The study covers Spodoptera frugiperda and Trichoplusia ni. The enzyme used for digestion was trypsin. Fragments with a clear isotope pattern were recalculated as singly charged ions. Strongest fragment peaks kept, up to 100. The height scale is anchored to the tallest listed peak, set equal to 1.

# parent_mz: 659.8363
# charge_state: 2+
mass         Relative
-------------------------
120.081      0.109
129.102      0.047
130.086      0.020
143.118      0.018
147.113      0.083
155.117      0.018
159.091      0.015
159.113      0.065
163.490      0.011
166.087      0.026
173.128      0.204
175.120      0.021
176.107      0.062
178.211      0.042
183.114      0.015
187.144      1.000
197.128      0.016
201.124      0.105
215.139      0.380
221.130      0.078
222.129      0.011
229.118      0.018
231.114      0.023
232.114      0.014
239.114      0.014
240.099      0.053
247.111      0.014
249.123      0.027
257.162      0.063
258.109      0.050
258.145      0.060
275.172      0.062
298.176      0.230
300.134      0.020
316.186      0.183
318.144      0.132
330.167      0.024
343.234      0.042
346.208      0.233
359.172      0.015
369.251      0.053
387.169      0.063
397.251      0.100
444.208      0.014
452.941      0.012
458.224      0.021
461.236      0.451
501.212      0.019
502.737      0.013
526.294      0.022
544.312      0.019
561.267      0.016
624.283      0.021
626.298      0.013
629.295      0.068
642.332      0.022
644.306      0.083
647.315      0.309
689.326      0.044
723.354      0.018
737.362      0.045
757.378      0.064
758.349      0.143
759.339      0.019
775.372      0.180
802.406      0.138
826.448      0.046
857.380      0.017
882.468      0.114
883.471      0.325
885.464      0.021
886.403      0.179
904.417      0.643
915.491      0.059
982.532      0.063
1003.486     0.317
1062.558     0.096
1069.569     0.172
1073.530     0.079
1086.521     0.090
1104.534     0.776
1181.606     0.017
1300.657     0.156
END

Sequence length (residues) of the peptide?
Number of residues: 11.

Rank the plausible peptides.
1) TLTVEQWN(+0.98)AQK | 99%

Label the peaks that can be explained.
147.113: y(1), 275.172: y(2), 346.208: y(3), 461.236: y(4), 647.315: y(5), 775.372: y(6), 904.417: y(7), 1003.486: y(8), 1104.534: y(9), 215.139: b(2), 316.186: b(3), 129.102: y(1)-H2O, 130.086: y(1)-NH3, 257.162: y(2)-H2O, 258.145: y(2)-NH3, 444.208: y(4)-NH3, 758.349: y(6)-NH3, 886.403: y(7)-H2O, 1086.521: y(9)-H2O, 197.128: b(2)-H2O, 298.176: b(3)-H2O, 187.144: a(2), 173.128: internal-TV-CO, 183.114: internal-TV-H2O, 201.124: internal-TV, 229.118: internal-VE, 240.099: internal-EQ-H2O, 258.109: internal-EQ, 330.167: internal-TVE, 458.224: internal-TVEQ, 501.212: internal-QWN(+0.98)A, 159.091: W immonium

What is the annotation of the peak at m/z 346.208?
m/z 346.208 is identified as y(3), representing the last 3 residues (AQK), charge 1+.

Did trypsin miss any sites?
Missed cleavages: none.

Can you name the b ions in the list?
b2 and b3.